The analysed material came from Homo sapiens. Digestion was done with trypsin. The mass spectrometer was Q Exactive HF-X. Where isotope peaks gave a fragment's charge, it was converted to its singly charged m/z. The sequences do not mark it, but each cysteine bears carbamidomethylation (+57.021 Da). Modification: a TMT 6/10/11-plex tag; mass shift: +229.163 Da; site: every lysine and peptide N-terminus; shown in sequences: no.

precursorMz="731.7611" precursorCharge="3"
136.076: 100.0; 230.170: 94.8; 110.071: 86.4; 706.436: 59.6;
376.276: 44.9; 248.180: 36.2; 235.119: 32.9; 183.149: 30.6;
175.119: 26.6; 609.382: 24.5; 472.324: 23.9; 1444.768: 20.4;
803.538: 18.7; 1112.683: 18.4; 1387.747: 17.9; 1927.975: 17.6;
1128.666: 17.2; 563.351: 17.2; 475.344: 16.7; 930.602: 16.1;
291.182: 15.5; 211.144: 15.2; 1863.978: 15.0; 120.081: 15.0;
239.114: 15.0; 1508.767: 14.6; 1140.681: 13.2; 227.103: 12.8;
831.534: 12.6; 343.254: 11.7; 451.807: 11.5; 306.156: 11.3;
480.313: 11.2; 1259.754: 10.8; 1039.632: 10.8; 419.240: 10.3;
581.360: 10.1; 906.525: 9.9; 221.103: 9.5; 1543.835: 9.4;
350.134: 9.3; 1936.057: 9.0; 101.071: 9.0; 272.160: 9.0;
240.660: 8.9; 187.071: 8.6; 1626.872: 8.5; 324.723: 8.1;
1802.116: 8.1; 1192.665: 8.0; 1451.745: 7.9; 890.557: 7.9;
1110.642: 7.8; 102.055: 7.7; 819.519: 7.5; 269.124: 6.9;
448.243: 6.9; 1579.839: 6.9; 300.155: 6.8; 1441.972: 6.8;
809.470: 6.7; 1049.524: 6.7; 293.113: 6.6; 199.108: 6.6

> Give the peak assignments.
{"y1 +K": 376.276, "y2 +V": 475.344, "y5 +GNY": 809.470, "y6 +P": 906.525, "b5": 1039.632, "b6 +T": 1140.681, "a6": 1112.683, "Imm-F": 120.081, "Imm-Y": 136.076, "whole tag": 230.170}

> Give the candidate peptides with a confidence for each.
TKFFGTFPGNYVK (prob. 0.99)

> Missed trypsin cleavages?
Yes: after K2 (1 in all).

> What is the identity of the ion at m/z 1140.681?
m/z 1140.681 is b6: the first 6 residues (TKFFGT), charge 1+.

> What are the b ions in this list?
b5 and b6.

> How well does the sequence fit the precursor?
Compared with the calculated m/z (731.7607), the error amounts to +0.6 ppm.